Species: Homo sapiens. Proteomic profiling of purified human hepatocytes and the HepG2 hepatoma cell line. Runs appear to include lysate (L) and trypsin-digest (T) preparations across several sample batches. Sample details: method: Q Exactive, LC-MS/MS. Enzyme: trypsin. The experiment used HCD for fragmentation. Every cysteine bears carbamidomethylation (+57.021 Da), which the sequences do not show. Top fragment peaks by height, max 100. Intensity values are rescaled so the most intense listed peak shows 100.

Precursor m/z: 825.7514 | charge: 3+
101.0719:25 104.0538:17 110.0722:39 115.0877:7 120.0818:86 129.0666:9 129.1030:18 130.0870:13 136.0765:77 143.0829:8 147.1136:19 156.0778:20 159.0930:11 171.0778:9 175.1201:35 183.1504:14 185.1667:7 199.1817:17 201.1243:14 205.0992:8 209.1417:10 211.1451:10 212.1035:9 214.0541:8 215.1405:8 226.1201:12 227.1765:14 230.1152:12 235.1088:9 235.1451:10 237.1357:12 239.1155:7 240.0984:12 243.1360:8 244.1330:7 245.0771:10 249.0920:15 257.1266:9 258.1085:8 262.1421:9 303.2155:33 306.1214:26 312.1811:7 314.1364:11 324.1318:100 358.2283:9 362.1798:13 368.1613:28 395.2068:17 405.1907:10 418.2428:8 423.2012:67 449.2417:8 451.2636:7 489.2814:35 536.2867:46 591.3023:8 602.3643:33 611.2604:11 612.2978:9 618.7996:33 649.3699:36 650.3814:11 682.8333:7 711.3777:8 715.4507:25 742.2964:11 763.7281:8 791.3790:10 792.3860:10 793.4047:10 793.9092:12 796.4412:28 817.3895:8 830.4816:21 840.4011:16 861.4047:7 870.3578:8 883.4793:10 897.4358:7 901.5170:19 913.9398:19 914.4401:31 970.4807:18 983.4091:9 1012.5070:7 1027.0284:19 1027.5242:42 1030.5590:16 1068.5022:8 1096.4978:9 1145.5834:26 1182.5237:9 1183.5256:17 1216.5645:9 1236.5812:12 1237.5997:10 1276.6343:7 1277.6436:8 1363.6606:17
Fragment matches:
- 324.1318: b3
- 120.0818: F immonium
- 423.2012: b4
- 536.2867: b5
- 1027.5242: y18++ isotope
- 110.0722: H immonium
- 649.3699: b6
- 489.2814: y4
- 602.3643: y5
- 303.2155: y2
- 914.4401: y16++ isotope
- 796.4412: b7
- 1145.5834: y10
- 306.1214: b3-H2O
- 715.4507: y6
- 101.0719: Q immonium
- 830.4816: y7
- 1027.0284: y18++
- 913.9398: y16++
- 901.5170: y8
- 147.1136: y1
- 129.1030: y1-H2O
- 970.4807: y17++
- 395.2068: a4
- 104.0538: M immonium
- 1363.6606: y12
- 199.1817: int. IL-CO
- 1030.5590: y9
- 840.4011: y15++
- 227.1765: int. IL
- 130.0870: y1-NH3
- 230.1152: int. TQ
- 237.1357: int. HV
- 245.0771: int. DE
- 405.1907: b4-H2O
- 209.1417: int. HV-CO
- 883.4793: b8
- 212.1035: b4++
- 358.2283: y6++
- 235.1088: int. FS
- 763.7281: y20+++
- 449.2417: int. LFST
- 418.2428: y3
- 1277.6436: y11 isotope
- 591.3023: b11-H2O++
- 1276.6343: y11
- 451.2636: y8++
Call: ADHVILFSTQSMDEADILADRK
Confidence: high, 99%
PTMs: none
Theoretical neutral mass: 2474.2111 Da
Precursor error: +8.6 ppm
Explained intensity: 62%
Source protein: ATP-binding cassette sub-family A member 6 (ABCA6, Q8N139)
Measured neutral mass: 2474.232 Da
Residues the ladder does not order: A1-D2, T9-Q10